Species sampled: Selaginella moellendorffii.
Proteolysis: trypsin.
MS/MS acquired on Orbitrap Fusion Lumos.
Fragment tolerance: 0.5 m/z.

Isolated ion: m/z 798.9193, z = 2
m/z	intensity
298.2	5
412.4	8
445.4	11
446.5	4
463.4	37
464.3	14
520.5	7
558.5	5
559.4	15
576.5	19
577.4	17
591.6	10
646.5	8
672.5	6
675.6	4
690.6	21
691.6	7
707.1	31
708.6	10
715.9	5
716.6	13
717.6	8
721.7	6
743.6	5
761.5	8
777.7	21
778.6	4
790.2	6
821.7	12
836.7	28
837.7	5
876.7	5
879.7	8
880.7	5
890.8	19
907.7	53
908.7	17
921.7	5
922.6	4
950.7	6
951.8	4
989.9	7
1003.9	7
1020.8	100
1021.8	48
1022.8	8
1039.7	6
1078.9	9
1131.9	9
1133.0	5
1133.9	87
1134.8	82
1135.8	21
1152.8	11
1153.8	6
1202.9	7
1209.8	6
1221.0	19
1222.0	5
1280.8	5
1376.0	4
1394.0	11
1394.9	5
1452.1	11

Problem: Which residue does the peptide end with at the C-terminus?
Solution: K, lysine.

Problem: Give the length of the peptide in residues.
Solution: 16 residues.

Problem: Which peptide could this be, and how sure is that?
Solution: DGGFSILADYIGALGK
Est. probability: 99%

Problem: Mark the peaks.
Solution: 1020.8 is y10, 1133.9 is y11, 907.7 is y9, 1021.8 is y10 M+1, 836.7 is y8, 690.6 is b7, 1221.0 is y12, 577.4 is b6, 908.7 is y9 M+1, 559.4 is b6-H2O, 445.4 is y5, 1394.0 is b14, 1152.8 is b11, 761.5 is b8, 1202.9 is y12-H2O, 691.6 is b7 M+1, 1209.8 is b12, 672.5 is b7-H2O, 790.2 is parent-H2O^2, 1153.8 is b11 M+1, 721.7 is y7, 1039.7 is b10, 876.7 is b9, 1280.8 is b13, 558.5 is y6, 837.7 is y8 M+1, 1222.0 is y12 M+1, 1394.9 is b14 M+1, 743.6 is b8-H2O, 1376.0 is b14-H2O

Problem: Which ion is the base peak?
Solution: For m/z 1020.8, the assignment is y10: the last 10 residues (LADYIGALGK), charge 1+.

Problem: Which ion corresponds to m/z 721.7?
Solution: It is y7 at m/z 721.7: the last 7 residues (YIGALGK), charge 1+.

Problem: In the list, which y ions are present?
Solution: y5, y6, y7, y8, y9, y10, y11 and y12.